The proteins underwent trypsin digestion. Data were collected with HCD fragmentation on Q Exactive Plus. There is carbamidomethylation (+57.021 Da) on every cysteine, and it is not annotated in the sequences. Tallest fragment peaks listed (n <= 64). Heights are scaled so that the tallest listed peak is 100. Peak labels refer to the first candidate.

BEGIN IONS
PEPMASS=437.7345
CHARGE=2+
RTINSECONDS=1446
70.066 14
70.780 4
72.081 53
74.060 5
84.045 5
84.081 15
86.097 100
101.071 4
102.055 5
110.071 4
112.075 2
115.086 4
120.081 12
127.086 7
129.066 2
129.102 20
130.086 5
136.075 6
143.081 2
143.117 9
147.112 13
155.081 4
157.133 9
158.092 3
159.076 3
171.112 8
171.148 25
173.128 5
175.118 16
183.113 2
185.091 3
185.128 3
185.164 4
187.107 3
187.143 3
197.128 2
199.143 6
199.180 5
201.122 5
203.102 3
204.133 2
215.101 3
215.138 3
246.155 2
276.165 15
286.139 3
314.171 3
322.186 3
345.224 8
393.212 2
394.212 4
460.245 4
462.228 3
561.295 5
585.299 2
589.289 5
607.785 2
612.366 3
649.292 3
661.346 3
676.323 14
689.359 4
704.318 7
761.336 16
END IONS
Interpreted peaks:
ion	m/z
y1	175.118
y2	276.165
y4	462.228
y5	561.295
y6	676.323
b2	199.143
b3	314.171
y1-NH3	158.092
a2	171.148
internal-DVA	286.139
V immonium	72.081
T immonium	74.060
Rank 1: VVDVADTR
Estimated probability: 0.98
Mods: none
Elemental formula: C36H63N11O14
Calculated mass: 873.4556 Da
Cleavages seen: 5 of 7
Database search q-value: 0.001
Measured neutral mass: 873.454 Da